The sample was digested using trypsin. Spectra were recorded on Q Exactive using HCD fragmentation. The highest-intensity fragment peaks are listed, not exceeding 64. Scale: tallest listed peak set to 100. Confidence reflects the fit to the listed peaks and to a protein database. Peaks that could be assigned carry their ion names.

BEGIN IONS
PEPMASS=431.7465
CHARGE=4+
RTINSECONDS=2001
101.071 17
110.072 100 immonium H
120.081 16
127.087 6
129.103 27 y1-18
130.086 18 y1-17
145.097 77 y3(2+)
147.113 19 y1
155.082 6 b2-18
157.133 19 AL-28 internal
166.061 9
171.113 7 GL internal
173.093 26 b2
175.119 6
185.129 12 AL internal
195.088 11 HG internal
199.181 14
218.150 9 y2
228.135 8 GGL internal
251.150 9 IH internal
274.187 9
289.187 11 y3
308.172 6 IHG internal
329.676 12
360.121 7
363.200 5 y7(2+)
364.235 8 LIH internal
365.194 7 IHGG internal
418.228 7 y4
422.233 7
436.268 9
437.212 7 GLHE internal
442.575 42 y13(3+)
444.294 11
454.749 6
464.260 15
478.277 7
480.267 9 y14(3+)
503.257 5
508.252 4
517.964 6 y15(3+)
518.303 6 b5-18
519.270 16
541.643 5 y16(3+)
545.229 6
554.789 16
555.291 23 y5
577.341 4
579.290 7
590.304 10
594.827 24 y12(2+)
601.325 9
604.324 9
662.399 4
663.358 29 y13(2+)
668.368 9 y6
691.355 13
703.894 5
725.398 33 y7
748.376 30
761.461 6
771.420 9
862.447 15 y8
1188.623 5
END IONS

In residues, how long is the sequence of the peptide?
It contains 17 residues.

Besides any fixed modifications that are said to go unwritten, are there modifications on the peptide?
None.

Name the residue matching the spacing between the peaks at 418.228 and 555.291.
Peak-to-peak difference 137.063; matches histidine (H), residue mass 137.059.

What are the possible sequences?
TALIHGGLVHGLHEAAK, probability 99%

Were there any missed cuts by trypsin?
Missed cleavages: none.